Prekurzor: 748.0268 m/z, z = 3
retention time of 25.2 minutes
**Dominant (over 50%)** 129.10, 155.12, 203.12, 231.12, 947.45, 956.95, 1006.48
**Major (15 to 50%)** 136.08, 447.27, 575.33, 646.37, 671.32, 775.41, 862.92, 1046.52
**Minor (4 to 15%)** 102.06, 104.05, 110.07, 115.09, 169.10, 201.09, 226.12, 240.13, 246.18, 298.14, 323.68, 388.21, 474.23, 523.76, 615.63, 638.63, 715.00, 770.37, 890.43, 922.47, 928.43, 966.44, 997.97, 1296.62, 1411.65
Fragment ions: y4 447.27 | y5 575.33 | y6 646.37 | y6(2+) 323.68 | y7 775.41 | y7(2+) 388.21 | y8 890.43 | y9 947.45 | y9(2+) 474.23 | y10 1046.52 | y10(2+) 523.76 | y12 1296.62 | y13 1411.65 | y14(2+) 770.37 | y16(2+) 862.92 | y17(2+) 928.43 | y18(2+) 956.95 | y19(2+) 1006.48 | y19(3+) 671.32 | y20(3+) 715.00 | b2 231.12 | y19-NH3(2+) 997.97 | a2 203.12 | int. EA 201.09 | immonium E 102.06 | immonium M 104.05 | immonium Y 136.08
Best hit: VMVGMGQKDSYVGDEAQSKRG (99%)
Error: +3.0 ppm
Share of listed intensity explained: 74%
Backbone bonds with an ion: 15 of 20
Neutral mass: 2241.059 Da
Order not fixed by the main ion series: G6-Q7, S10-Y11, S18-G21

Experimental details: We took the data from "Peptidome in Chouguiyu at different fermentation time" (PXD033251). Biological source: Siniperca chuatsi. Fish homogenised in 0.01 M HCl, ethanol precipitation of protein, desalting, lyophilisation, Oasis HLB and MCX cleanup; Easy-nLC 1200 C18 90 min gradient, Q Exactive HF-X positive mode, m/z 350-1500, data-dependent top-20 MS/MS. Recorded for this sample: material: fermented fish (Chouguiyu); treatment: spontaneous fermentation; time: 8 days fermentation; extract: peptide extract (0.01 M HCl, ethanol deproteinised). These peptides were analyzed without prior protease digestion. Peptides were fragmented with HCD.